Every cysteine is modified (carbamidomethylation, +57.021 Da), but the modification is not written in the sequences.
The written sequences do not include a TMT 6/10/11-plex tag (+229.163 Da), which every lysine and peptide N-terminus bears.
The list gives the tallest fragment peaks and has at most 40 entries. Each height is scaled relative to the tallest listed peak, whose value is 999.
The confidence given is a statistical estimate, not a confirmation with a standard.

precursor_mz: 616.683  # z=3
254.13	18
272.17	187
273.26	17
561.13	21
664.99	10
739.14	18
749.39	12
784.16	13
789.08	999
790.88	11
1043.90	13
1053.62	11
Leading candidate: RVLEVFFIPMDPR, probability 60%
Precursor neutral mass: 1847.027 Da
Fragment ions: 272.17 [y2]; 789.08 [b11 2+]

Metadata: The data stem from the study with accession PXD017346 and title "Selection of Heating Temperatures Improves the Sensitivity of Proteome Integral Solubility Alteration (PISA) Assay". This one is from Homo sapiens. Lysates reduced (TCEP), alkylated (iodoacetamide), SP3 on-bead Lys-C/trypsin digestion, TMT labelling, pooling, high-pH reversed-phase fractionation into 24 fractions; LC-MS/MS with FAIMS on Orbitrap Fusion. Digested with trypsin. MS instrument: Orbitrap Fusion | fragmentation: CID. Low-resolution MS/MS; allow 0.5 m/z on fragment masses.